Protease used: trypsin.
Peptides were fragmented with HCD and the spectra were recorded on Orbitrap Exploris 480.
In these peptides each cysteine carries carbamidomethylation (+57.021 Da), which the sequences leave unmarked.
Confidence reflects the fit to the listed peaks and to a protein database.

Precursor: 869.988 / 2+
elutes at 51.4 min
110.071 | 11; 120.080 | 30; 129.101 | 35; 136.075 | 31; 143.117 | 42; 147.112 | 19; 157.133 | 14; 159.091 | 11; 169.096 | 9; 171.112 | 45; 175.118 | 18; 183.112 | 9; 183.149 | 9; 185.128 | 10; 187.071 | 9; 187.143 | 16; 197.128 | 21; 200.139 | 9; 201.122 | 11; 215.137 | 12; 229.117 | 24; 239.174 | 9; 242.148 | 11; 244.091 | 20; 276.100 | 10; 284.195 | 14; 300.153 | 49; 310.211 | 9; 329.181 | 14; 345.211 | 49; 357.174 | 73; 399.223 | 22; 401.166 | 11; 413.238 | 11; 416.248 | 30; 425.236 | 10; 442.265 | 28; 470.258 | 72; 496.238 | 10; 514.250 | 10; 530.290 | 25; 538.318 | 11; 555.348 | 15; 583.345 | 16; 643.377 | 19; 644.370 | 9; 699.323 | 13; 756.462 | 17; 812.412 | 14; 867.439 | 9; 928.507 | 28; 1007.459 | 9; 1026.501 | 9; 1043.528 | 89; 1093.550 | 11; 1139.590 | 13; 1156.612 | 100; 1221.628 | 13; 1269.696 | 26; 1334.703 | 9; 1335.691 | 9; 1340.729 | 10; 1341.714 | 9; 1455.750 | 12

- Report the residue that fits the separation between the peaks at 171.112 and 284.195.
  The residue mass of leucine or isoleucine (L/I) is 113.084, which matches the gap of 113.083.

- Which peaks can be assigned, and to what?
  147.112,y1 +K
345.211,y3 +PT
416.248,y4 +A
530.290,y5 +N
643.377,y6 +L
756.462,y7 +I
928.507,y9 +GD
1043.528,y10 +N(+0.98)
1156.612,y11 +L
1269.696,y12 +I
1340.729,y13 +A
1455.750,y14 +D
171.112,b2 +GI
284.195,b3 +I
399.223,b4 +D
470.258,b5 +A
583.345,b6 +I
129.101,y1-H2O
1026.501,y10-NH3
1139.590,y11-NH3
143.117,a2
442.265,a5
555.348,a6
157.133,internal AI-CO
169.096,internal AP
185.128,internal AI
187.071,internal DA
201.122,internal ID-CO
229.117,internal ID
300.153,internal IDA
401.166,internal LN(+0.98)GD
413.238,internal IIDA

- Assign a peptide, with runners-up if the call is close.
  * GIIDAILN(+0.98)GDILNAPTK 98%

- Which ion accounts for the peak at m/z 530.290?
  The identity of the m/z 530.290 peak is y5: the last 5 residues (NAPTK), charge 1+.

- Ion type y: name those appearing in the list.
  y1, y3, y4, y5, y6, y7, y9, y10, y11, y12, y13 and y14.